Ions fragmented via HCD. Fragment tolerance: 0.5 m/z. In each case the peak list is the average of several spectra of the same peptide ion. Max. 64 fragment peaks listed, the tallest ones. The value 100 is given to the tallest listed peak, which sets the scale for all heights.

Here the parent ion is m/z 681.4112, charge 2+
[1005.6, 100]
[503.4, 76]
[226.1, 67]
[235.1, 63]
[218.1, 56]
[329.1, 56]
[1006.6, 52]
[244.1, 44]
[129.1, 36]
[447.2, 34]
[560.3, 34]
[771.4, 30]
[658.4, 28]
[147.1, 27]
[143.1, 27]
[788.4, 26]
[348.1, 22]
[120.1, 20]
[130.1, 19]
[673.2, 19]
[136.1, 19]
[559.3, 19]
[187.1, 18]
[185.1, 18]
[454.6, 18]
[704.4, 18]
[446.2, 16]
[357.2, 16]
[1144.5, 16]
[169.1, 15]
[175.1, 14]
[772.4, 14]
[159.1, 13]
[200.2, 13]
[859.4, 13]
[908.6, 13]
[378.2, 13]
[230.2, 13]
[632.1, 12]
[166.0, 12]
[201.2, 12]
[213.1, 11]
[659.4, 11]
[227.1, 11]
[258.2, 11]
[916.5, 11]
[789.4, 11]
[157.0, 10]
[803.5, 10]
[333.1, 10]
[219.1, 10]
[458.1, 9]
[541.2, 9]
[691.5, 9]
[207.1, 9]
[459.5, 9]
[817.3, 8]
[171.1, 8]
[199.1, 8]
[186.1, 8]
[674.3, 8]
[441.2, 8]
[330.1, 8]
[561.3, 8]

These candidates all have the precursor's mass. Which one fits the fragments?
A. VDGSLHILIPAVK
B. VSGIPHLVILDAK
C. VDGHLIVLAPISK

B, i.e. VSGIPHLVILDAK. Tally of matched b and y ions: 3 for A, 21 for B and 3 for C.

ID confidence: 99%
Peaks accounted for: 147.1 [y1] | 218.1 [y2] | 333.1 [y3] | 446.2 [y4] | 559.3 [y5] | 658.4 [y6] | 771.4 [y7] | 908.6 [y8] | 1005.6 [y9] | 503.4 [y9²⁺] | 560.3 [y10²⁺] | 632.1 [y12²⁺] | 187.1 [b2] | 244.1 [b3] | 357.2 [b4] | 704.4 [b7] | 803.5 [b8] | 916.5 [b9] | 1144.5 [b11] | 129.1 [y1-H2O] | 169.1 [b2-H2O] | 226.1 [b3-H2O] | 159.1 [a2] | 329.1 [a4] | 659.4 [y6 isotope] | 772.4 [y7 isotope] | 1006.6 [y9 isotope]